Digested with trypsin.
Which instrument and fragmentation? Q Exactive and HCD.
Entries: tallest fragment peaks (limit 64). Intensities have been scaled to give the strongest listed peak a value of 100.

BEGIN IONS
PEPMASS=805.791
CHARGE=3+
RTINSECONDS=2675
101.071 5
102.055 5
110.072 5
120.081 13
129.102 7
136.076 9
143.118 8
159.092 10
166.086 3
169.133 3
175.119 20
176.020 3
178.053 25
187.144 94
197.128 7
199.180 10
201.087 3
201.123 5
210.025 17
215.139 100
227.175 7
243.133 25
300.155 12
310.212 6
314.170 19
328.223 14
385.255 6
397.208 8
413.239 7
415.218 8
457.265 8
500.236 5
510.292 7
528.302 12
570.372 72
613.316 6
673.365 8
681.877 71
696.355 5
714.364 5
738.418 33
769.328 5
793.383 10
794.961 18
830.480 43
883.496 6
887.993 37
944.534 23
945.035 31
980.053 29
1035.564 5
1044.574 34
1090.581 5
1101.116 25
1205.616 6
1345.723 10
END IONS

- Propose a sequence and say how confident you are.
  1. TLIEALDAIIPPERPTDK[+57.0215]PLR (confidence 0.85)

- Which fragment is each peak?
  y1+ (175.12) | y3+ (385.26) | y4+ (570.37) | y7+ (883.50) | y11++ (681.88) | y12++ (738.42) | y13++ (794.96) | y14++ (830.48) | y15++ (887.99) | y16++ (944.53) | y17++ (980.05) | y18++ (1044.57) | y19++ (1101.12) | b2+ (215.14) | b3+ (328.22) | b4+ (457.27) | b5+ (528.30) | y11-NH3+ (1345.72) | y11-NH3++ (673.37) | y18-H2O++ (1035.56) | b2-H2O+ (197.13) | b3-H2O+ (310.21) | b5-H2O+ (510.29) | a2+ (187.14) | int LI-CO (199.18) | int EA (201.09) | int LI (227.18) | int IE (243.13) | int ALD (300.16) | int IEA (314.17) | int LDAI (413.24) | immonium E (102.06) | y16++ 13C (945.04)

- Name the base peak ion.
  You are looking at b2+ at m/z 215.139, which corresponds to the first 2 residues (TL), charge 1+.

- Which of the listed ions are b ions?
  b2, b3, b4 and b5.